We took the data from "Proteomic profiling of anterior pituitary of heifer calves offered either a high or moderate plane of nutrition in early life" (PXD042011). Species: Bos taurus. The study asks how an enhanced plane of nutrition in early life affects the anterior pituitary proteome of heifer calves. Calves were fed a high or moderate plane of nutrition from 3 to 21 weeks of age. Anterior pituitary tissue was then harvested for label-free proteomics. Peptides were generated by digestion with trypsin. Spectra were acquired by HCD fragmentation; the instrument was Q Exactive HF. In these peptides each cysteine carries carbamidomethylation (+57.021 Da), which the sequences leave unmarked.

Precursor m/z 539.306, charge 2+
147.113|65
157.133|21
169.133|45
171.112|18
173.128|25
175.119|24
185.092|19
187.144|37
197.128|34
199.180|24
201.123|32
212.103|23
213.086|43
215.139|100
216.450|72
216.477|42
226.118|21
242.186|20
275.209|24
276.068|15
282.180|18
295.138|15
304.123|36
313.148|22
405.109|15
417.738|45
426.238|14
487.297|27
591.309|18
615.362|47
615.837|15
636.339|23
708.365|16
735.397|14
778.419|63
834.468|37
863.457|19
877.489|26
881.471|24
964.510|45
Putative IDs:
1) LSVYQQIAR | confident
Modified residues: none | Explained intensity: 26% | Bonds covered: 6 of 8 | Measured neutral mass: 1076.597 Da | Stretches of unproven order: Q6-A8
Matched peaks:
175.119  y1
487.297  y4
615.362  y5
778.419  y6
877.489  y7
964.510  y8
201.123  b2
591.309  b5
282.180  b3-H2O
173.128  a2